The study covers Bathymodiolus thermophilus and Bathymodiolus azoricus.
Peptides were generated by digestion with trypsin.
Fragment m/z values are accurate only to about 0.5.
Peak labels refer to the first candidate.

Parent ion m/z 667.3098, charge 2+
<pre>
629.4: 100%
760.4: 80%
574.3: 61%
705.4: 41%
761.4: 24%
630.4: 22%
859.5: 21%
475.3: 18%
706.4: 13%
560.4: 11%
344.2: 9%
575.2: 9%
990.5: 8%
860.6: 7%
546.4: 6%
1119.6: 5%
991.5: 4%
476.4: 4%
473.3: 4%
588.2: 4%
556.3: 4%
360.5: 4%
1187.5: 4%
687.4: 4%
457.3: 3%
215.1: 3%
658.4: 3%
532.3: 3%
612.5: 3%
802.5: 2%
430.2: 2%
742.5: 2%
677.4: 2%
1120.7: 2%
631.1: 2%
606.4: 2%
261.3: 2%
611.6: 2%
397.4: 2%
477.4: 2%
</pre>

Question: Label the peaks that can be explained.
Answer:
| m/z | ion |
|---|---|
| 360.5 | y3 +NVK |
| 532.3 | y5 +GD |
| 629.4 | y6 +P |
| 760.4 | y7 +M |
| 430.2 | y8(2+) +V |
| 990.5 | y9 +M |
| 1119.6 | y10 +E |
| 560.4 | y10(2+) |
| 215.1 | b2 +DV |
| 344.2 | b3 +E |
| 574.3 | b5 +MV |
| 705.4 | b6 +M |
| 802.5 | b7 +P |
| 1187.5 | b11 |
| 742.5 | y7-18 |
| 457.3 | b4-18 |
| 556.3 | b5-18 |
| 687.4 | b6-18 |
| 546.4 | a5 |
| 677.4 | a6 |
| 475.3 | b4 or y4 |
| 859.5 | y8 or b8 |
| 658.4 | parent-18(2+) |
| 575.2 | b5 M+1 |
| 630.4 | y6 M+1 |
| 706.4 | b6 M+1 |
| 761.4 | y7 M+1 |
| 991.5 | y9 M+1 |
| 1120.7 | y10 M+1 |

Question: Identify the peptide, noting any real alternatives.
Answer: DVEMVMPGDNVK (0.99)

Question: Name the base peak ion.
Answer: The ion y6 accounts for m/z 629.4: the last 6 residues (PGDNVK), charge 1+.

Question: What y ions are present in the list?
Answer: y3, y5, y6, y7, y8, y9 and y10.